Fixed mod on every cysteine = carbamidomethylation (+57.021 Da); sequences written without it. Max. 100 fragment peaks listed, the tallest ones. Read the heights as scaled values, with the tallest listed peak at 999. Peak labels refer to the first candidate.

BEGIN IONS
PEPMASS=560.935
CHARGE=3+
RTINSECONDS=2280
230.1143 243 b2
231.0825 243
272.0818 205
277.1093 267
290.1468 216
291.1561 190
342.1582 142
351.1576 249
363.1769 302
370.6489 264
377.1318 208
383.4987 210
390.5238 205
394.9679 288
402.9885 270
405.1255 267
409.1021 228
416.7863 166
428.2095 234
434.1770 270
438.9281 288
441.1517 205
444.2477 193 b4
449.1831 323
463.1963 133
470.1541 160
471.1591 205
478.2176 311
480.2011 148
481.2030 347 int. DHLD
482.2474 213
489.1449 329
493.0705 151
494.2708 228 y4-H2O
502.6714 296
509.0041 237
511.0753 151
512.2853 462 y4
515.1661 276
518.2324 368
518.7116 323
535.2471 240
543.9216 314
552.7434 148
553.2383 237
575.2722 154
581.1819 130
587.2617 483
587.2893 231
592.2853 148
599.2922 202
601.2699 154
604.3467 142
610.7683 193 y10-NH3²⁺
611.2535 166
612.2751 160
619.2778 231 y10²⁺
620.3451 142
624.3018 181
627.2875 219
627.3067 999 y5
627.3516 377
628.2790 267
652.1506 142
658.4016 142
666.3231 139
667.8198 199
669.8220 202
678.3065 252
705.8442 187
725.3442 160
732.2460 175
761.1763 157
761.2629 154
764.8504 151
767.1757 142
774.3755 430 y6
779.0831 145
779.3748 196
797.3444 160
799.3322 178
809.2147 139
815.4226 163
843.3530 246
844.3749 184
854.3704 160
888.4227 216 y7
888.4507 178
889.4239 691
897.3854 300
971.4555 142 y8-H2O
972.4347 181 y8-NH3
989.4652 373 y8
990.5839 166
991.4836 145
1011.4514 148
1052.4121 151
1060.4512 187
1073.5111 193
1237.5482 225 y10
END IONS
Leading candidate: TQTLTM[Oxidation]TNFDHLDK
Est. probability: 0.99
Modifications: oxidation on M6
Chemical formula: C71H113N19O26S
Theoretical neutral mass: 1679.7825 Da
Backbone bonds with an ion: 7 of 13
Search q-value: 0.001
Source protein: Intelectin 1 (LOC116040417, A0A8C9ZZQ2)
Observed mass: 1679.783 Da
Order not shown by the fragments: T1-Q2, T3-L4, T5-M6, H11-K14

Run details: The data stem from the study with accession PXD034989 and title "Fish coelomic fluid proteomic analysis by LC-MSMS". The digestion used trypsin. Which instrument? timsTOF Pro.